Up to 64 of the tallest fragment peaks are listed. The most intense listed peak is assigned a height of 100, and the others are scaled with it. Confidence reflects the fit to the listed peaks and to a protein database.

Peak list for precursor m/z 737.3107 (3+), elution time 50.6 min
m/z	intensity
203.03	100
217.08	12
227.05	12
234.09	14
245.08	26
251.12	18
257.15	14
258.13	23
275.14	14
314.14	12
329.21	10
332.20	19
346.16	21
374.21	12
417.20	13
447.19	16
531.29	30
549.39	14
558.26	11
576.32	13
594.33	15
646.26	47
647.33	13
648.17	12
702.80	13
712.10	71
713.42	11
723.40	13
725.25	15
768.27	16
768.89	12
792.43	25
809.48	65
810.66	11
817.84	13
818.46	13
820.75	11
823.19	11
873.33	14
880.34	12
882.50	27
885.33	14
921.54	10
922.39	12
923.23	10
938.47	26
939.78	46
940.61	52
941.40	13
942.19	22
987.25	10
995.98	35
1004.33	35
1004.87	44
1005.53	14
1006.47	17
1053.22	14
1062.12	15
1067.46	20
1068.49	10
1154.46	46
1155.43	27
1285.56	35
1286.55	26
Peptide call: SDEDEVLHMSEEYDNAAQK (0.99)
Theoretical neutral mass: 2208.9117 Da | Intensity explained: 61% | Cleavages seen: 17 of 18 | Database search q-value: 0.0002 | Specificity: one end was not made by the enzyme | Order not fixed by the main ion series: Q18-K19
Peak annotations: b(2) 203.03, y(2)-H2O 257.15, y(2)-NH3 258.13, y(2) 275.14, b(3)-H2O 314.14, y(3)-NH3 329.21, b(3) 332.20, y(3) 346.16, y(4) 417.20, b(4) 447.19, y(5) 531.29, b(5)-H2O 558.26, b(5) 576.32, y(6) 646.26, y(6) isotope 647.33, y(12)++ 712.10, y(13)++ 768.27, y(7) 809.48, y(7) isotope 810.66, y(14)++ 817.84, y(15)++ 882.50, y(8) 938.47, y(16)++ 939.78, y(17)++ 1004.87, y(18)++ 1062.12, y(9) 1067.46, y(9) isotope 1068.49, y(10) 1154.46, y(10) isotope 1155.43, y(11) 1285.56, y(11) isotope 1286.55

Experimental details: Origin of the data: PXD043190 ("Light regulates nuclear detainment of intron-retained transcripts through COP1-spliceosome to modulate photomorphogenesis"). The origin of the sample is Arabidopsis thaliana. The sample: genotype: DCS6 overexpression (YFP tag); treatment: immunoprecipitation bait DCS6 (YFP tag). Protease for the digest: trypsin. Instrument and fragmentation method: Orbitrap Fusion, HCD. Fragments were measured at unit resolution, so match them within 0.5 m/z.